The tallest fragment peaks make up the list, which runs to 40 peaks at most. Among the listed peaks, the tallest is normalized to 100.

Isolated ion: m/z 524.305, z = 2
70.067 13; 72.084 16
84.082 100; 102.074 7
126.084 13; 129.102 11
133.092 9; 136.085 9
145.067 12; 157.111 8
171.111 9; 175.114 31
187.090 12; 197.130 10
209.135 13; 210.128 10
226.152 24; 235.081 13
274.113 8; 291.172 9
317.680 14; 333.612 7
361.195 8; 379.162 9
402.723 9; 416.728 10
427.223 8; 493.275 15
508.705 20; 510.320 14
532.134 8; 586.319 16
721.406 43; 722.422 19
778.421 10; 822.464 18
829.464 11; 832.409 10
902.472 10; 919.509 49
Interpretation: KPTPNHVVR (confidence 0.99)
Matched intensity: 57% | Cleavages seen: 5 of 8 | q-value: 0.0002 | Protein match: Ornithine aminotransferase, mitochondrial (410582, A0A7M7IW91) | Organism: Apis mellifera | Observed mass: 1046.595 Da | Residues whose order the peaks leave open: P4-N5, H6-V8
Peak identities:
* 175.11 = y1
* 510.32 = y4
* 721.41 = y6
* 361.20 = y6++
* 822.46 = y7
* 919.51 = y8
* 226.15 = b2
* 157.11 = y1-H2O
* 493.28 = y4-NH3
* 402.72 = y7-H2O++
* 902.47 = y8-NH3
* 209.14 = b2-NH3
* 70.07 = imm. P
* 72.08 = imm. V
* 84.08 = imm. K-NH3

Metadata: The specimen is from Apis mellifera. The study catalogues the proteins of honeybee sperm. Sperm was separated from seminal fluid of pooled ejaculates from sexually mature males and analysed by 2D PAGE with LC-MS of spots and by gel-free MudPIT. Experimental condition: material: sperm; time: adult male, 2-3 weeks after emergence; method: MudPIT, strong cation exchange then C18, Agilent QTOF. The protein sample was treated with trypsin for digestion.